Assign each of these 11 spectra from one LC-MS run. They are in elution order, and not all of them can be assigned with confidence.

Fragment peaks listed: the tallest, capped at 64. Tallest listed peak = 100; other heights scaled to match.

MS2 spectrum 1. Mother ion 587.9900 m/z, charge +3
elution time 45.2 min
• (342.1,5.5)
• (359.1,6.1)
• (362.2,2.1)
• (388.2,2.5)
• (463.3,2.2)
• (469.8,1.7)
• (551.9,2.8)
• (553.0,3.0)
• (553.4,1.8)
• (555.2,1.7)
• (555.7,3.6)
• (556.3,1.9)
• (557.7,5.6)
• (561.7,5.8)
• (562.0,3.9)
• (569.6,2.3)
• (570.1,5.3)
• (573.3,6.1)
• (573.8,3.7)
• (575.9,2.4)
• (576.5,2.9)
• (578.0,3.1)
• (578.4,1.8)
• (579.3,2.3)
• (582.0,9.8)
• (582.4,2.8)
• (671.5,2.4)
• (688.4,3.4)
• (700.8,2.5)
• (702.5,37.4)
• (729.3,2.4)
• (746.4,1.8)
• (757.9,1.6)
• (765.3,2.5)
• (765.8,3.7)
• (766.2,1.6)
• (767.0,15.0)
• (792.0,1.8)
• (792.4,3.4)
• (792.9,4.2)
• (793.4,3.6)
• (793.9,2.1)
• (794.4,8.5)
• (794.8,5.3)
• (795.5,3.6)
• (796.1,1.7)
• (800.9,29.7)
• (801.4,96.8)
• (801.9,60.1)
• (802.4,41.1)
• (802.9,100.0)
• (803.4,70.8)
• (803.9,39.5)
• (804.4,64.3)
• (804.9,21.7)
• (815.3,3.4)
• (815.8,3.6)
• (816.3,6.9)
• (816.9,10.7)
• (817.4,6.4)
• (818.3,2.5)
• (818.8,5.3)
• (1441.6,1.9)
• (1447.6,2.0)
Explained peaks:
y3 +PSR 359.1
y10 2+ 700.8
b1 +(+304.21)-G 362.2
b2 +T 463.3
b8 2+ 702.5
b10 2+ +PS 794.4
y3-NH3 342.1
p-H2O 3+ 582.0
Plausible peptides:
#1 (+304.21)-GTGC(+57.02)GSFK(+304.21)PSR: 75%
Measured neutral mass: 1760.948 Da

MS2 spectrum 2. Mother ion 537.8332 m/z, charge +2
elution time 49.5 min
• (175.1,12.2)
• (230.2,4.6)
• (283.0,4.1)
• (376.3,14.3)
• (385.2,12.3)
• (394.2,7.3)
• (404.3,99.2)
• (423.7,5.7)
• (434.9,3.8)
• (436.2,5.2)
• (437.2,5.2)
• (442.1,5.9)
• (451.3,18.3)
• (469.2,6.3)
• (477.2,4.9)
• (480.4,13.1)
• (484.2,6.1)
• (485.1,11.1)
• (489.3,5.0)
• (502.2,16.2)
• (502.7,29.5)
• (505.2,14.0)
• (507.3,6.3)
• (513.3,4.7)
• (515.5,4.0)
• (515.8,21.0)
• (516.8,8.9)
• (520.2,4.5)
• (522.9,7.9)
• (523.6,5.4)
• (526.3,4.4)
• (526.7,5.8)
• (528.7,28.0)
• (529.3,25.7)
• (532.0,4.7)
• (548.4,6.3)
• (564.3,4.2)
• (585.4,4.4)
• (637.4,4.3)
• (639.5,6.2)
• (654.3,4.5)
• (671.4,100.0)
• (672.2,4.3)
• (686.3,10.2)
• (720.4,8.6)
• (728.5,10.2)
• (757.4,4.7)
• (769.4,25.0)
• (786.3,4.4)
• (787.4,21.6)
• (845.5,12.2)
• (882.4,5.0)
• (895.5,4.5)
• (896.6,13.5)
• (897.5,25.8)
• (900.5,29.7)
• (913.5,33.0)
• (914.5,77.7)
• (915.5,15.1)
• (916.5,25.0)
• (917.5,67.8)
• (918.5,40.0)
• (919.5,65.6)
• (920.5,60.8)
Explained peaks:
y1 +R 175.1
y6 671.4
b1 +(+304.21)-V 404.3
b4 +PAN 686.3
b5 +T 787.4
b6 +L 900.5
y6-NH3 654.3
b5-H2O 769.4
b6-H2O 882.4
a1 376.3
p-H2O 2+ 528.7
y6 13C 672.2
Plausible peptides:
#1 (+304.21)-VPANTLR: 35%
Measured neutral mass: 1073.652 Da

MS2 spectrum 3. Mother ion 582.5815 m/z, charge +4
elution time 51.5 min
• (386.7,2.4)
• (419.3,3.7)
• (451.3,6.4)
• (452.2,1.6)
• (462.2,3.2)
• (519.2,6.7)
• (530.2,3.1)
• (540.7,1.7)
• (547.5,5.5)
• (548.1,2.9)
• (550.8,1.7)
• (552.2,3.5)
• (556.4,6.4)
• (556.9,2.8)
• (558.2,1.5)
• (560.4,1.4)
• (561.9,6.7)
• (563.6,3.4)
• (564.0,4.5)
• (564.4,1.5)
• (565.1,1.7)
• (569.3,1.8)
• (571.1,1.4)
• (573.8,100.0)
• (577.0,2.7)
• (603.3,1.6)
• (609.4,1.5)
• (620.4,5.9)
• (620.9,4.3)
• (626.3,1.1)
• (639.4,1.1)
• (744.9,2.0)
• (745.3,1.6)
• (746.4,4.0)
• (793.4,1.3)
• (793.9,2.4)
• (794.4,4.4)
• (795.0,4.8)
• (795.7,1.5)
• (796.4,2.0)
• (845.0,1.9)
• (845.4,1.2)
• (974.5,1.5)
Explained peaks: no assignments
Plausible peptides: none found
Measured neutral mass: 2326.297 Da

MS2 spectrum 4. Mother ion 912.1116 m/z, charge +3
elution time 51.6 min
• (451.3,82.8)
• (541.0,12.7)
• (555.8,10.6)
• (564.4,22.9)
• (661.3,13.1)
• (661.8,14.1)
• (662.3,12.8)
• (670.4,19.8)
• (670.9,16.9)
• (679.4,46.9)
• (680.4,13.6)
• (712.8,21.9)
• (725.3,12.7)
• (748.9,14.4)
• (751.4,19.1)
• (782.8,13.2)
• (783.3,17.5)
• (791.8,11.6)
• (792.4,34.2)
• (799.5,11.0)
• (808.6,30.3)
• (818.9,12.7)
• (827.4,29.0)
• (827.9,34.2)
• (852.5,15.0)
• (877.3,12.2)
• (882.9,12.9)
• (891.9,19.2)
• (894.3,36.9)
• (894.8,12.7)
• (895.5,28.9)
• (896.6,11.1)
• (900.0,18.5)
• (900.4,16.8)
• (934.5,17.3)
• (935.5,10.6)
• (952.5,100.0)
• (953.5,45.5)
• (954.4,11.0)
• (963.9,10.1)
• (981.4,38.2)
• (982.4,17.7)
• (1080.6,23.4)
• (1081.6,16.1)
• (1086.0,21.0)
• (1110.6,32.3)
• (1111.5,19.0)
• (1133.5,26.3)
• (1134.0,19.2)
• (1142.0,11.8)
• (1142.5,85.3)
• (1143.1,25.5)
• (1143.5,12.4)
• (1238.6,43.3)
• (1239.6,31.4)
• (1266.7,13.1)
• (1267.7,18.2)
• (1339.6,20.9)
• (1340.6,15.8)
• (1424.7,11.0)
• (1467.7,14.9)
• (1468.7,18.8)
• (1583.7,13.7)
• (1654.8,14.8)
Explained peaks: no assignments
Plausible peptides: no reliable match
Measured neutral mass: 2733.313 Da

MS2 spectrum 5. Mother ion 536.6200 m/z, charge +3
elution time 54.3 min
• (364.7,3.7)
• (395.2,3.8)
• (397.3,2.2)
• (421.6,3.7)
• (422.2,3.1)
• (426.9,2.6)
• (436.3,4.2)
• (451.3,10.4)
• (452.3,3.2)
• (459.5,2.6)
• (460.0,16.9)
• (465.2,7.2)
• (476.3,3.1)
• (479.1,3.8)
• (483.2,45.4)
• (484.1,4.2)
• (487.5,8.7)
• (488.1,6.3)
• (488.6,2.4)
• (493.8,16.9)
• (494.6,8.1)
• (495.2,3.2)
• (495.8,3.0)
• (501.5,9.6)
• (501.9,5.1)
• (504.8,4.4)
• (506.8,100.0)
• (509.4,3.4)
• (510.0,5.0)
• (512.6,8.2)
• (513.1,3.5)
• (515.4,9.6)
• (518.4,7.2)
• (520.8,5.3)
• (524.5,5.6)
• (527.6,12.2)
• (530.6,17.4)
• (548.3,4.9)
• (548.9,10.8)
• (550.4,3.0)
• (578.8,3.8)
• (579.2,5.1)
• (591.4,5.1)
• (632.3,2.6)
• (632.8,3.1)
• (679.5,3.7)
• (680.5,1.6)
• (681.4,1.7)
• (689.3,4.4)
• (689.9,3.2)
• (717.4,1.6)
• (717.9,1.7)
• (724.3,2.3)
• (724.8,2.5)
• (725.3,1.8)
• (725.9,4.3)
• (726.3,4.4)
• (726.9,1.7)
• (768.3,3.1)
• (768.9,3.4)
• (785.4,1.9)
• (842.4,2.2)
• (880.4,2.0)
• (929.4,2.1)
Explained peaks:
y4 476.3
y5 +D 591.4
y7 +GH 785.4
y8 +G 842.4
y9 +S 929.4
b4 679.5
b7 +SGG 880.4
p-H2O 3+ 530.6
b4 13C 680.5
Plausible peptides:
#1 (+304.21)-GGLFSGGHDTVTR: 80%
Measured neutral mass: 1606.838 Da

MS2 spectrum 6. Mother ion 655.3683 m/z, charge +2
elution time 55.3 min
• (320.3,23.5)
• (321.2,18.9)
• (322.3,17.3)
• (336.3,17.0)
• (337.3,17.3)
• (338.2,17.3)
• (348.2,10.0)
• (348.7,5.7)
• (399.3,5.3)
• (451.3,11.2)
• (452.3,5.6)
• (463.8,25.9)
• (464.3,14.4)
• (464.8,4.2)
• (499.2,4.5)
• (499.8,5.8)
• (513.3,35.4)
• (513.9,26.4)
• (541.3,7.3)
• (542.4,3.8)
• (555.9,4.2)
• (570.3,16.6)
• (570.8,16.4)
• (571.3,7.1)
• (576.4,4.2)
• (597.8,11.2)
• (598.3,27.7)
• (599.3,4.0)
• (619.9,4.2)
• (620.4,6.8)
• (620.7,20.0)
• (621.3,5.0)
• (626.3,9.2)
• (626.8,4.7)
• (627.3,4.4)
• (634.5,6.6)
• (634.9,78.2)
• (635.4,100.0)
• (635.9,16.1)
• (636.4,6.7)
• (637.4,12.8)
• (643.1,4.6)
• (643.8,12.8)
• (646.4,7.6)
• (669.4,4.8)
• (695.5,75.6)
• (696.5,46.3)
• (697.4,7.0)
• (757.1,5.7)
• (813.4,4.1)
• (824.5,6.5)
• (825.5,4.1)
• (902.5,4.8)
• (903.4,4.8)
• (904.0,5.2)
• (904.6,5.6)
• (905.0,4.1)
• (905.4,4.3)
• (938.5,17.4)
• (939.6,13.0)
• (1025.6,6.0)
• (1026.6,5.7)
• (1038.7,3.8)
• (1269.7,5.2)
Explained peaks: no assignments
Plausible peptides: unassigned
Measured neutral mass: 1308.722 Da

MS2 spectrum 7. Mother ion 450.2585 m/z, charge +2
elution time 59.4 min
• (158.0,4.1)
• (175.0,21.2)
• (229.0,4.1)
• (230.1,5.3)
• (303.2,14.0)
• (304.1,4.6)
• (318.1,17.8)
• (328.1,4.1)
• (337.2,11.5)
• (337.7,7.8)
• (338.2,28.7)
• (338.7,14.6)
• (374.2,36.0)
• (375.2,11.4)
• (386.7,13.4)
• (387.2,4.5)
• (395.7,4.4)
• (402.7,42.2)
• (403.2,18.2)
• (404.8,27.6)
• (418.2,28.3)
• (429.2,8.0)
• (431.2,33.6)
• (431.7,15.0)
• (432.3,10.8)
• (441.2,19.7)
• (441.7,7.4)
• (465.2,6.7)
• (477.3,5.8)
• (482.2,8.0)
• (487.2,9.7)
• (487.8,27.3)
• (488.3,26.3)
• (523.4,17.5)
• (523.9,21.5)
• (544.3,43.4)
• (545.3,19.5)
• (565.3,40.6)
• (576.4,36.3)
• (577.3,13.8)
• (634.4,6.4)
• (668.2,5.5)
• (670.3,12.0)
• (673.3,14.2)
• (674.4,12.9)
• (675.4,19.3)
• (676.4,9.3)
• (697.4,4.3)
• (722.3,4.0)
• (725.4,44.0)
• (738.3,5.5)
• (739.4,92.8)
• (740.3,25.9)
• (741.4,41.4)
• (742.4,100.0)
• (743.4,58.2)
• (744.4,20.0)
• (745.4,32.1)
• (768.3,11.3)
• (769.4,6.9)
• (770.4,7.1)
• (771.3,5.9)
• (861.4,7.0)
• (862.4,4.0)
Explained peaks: no assignments
Plausible peptides: unassigned
Measured neutral mass: 898.502 Da

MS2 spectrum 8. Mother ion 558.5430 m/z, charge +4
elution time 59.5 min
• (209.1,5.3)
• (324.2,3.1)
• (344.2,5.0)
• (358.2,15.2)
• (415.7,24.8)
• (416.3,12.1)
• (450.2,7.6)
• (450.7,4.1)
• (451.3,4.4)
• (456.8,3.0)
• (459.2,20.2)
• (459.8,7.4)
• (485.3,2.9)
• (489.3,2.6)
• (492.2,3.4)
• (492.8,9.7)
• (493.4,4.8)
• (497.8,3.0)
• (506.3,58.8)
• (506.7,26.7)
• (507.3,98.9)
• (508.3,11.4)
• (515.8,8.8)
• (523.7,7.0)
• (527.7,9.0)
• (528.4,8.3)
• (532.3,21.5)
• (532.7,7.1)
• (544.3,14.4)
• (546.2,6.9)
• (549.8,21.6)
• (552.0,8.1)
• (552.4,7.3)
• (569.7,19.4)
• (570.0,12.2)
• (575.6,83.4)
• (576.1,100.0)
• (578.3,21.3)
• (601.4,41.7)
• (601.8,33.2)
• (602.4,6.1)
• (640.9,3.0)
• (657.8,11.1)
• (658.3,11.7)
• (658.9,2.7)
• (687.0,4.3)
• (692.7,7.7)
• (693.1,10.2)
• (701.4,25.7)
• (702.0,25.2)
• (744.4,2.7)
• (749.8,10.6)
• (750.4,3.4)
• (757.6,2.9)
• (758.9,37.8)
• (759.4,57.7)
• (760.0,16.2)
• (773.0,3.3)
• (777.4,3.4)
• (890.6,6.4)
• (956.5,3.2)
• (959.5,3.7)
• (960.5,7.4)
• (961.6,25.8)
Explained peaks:
y5 544.3
y8 2+ +RPD 456.8
y9 2+ +A 492.2
y10 2+ +A 527.7
y11 2+ +F 601.4
y12 2+ +L 658.3
y13 2+ +S 701.4
y14 2+ +D 758.9
y14 3+ 506.3
y15 3+ +H 552.0
y16 3+ +A 576.1
b2 +(+304.21)-SD 507.3
b3 +A 578.3
b4 2+ +H 358.2
b5 2+ +D 415.7
b6 2+ +S 459.2
b7 2+ +L 515.8
y14-H2O 2+ 749.8
b2-H2O 489.3
b2 13C 508.3
Plausible peptides:
#1 (+304.21)-SDAHDSLFAARPDLAANR: 99%
Modified residues: a TMTpro tag on the N-terminus | Error: +0.6 ppm | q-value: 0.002 | Measured neutral mass: 2230.143 Da | Residues whose order the peaks leave open: S1-D2, R11-D13, L14-R18

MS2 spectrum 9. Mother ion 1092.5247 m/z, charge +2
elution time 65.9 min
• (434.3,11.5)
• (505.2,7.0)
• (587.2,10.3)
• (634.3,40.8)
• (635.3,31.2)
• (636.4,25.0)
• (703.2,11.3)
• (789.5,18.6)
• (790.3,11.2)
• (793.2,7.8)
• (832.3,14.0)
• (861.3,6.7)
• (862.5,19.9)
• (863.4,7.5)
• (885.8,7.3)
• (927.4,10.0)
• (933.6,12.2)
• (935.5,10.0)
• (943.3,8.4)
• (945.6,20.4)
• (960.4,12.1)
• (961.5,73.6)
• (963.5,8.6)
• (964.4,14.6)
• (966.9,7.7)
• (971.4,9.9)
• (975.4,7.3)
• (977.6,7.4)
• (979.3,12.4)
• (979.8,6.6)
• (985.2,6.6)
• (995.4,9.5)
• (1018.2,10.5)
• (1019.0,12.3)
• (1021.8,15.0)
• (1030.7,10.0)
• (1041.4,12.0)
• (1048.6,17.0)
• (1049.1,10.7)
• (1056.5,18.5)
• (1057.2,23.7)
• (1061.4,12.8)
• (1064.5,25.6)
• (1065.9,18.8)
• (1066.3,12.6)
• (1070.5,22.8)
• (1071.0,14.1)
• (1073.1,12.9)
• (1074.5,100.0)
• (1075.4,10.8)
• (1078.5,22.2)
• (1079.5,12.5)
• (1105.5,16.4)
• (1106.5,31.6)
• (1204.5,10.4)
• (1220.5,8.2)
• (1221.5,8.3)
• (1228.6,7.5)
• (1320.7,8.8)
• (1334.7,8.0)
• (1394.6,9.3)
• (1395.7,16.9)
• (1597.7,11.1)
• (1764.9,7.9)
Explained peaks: no assignments
Plausible peptides: no reliable match
Measured neutral mass: 2183.035 Da

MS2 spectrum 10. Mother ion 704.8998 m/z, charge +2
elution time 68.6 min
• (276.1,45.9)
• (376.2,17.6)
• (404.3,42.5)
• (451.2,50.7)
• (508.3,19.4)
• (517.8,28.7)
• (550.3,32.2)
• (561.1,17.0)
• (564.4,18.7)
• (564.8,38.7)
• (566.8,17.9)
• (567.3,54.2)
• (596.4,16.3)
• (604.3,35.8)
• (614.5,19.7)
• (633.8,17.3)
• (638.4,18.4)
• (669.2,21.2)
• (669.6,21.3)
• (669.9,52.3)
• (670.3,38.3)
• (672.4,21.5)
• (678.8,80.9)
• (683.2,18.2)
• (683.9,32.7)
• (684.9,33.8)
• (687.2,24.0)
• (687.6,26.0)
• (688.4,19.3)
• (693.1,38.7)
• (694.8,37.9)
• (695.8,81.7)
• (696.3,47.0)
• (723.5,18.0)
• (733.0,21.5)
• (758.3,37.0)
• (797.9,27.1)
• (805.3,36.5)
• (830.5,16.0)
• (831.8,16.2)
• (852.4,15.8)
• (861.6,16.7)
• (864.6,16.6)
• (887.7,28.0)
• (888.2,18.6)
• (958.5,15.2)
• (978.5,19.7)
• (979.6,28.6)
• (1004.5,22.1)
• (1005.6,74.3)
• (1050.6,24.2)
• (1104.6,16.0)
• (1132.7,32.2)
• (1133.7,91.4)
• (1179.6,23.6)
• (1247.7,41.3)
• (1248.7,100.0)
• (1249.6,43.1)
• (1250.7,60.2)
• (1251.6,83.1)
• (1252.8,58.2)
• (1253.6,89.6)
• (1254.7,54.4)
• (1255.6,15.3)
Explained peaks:
y6 805.3
b1 +(+304.21)-A 376.2
b3 +VE 604.3
b5 +LM(+15.99) 864.6
b6 +D 979.6
p-H2O 2+ 695.8
Plausible peptides:
#1 (+304.21)-AVELM(+15.99)DRVR: 40%
Measured neutral mass: 1407.785 Da

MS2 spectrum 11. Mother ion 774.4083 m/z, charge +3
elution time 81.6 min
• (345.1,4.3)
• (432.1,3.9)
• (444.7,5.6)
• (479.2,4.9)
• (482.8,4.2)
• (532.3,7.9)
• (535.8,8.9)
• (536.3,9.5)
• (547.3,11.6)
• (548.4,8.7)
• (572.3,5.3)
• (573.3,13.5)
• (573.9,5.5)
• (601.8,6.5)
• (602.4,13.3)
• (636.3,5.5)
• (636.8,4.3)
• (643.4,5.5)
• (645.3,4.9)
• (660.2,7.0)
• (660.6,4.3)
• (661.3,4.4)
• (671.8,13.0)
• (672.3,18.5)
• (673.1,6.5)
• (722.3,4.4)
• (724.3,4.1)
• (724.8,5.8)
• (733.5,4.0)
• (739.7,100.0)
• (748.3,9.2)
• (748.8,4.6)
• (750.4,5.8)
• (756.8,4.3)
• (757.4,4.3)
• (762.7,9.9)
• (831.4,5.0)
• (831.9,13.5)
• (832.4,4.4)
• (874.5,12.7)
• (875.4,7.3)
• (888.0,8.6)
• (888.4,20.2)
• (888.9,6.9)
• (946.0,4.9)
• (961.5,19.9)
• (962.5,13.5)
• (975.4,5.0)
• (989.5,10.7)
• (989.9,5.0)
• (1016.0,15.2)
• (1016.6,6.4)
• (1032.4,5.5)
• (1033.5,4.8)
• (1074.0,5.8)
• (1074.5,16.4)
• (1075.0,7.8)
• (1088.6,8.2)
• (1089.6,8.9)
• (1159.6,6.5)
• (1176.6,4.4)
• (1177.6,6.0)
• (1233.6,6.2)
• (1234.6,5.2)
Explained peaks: no assignments
Plausible peptides: none found
Measured neutral mass: 2320.203 Da

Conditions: The sample was obtained from Streptomyces formicae. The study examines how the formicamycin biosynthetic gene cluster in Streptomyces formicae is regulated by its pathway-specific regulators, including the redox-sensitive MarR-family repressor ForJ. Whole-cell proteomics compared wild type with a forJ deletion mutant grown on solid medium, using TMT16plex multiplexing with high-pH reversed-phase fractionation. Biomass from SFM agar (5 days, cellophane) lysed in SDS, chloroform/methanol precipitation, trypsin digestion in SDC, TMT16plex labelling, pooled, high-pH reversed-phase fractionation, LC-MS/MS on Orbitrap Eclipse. Sample conditions: material: whole-cell biomass; medium: SFM agar; time: 5 days growth. The digesting enzyme was trypsin. Instrument used: Orbitrap Eclipse. Fragmentation used: CID. MS2 resolution: low (0.5 m/z tolerance).